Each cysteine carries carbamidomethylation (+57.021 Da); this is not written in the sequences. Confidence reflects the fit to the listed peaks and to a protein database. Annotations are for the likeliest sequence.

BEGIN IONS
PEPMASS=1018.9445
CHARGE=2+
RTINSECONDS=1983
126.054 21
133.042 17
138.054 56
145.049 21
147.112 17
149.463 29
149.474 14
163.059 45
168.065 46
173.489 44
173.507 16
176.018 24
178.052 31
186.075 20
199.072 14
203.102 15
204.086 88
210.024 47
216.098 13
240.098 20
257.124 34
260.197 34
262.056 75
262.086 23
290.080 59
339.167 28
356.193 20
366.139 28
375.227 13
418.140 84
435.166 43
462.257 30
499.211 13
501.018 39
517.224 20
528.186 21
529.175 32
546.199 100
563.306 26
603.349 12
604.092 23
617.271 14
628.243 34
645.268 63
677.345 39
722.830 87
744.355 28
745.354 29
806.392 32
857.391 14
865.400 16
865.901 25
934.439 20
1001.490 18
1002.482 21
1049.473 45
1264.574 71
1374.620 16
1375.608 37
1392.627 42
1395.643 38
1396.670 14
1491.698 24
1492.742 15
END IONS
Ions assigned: 133.042 -> a1+ | 147.112 -> y1+ | 216.098 -> internal-QS | 257.124 -> internal-QQ | 260.197 -> y2+ | 262.086 -> a2+ | 290.080 -> b2+ | 356.193 -> internal-QQV | 375.227 -> y3+ | 418.140 -> b3+ | 462.257 -> y4+ | 528.186 -> b4-H2O+ | 529.175 -> b4-NH3+ | 546.199 -> b4+ | 563.306 -> y5+ | 617.271 -> a5+ | 628.243 -> b5-NH3+ | 645.268 -> b5+ | 677.345 -> y6+ | 806.392 -> y7+ | 865.400 -> y15-H2O++ | 865.901 -> y15-NH3++ | 934.439 -> y8+ | 1049.473 -> y9+ | 1264.574 -> y11+ | 1374.620 -> y12-H2O+ | 1375.608 -> y12-NH3+ | 1392.627 -> y12+ | 1491.698 -> y13+
Peptide: CEQQVQSQDQENTSDLK [99%]
PTMs: only the fixed ones; Formula: C79H129N25O36S; Calculated monoisotopic mass: 2035.8753 Da; Mass error: -0.4 ppm; Intensity explained: 48%; Backbone bonds with an ion: 14 of 16; Protein: Leucine-rich repeat flightless-interacting protein 1 (Lrrfip1, Q3UZ39); Protein positions: 311-327; Observed mass: 2035.874 Da; Residues the ladder does not order: C1-E2, S7-Q8

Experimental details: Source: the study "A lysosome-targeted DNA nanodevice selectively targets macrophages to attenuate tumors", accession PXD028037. The sample is from Mus musculus. The peptides come from proteins digested with trypsin. Peptides were fragmented with HCD and the spectra were recorded on Orbitrap Fusion Lumos.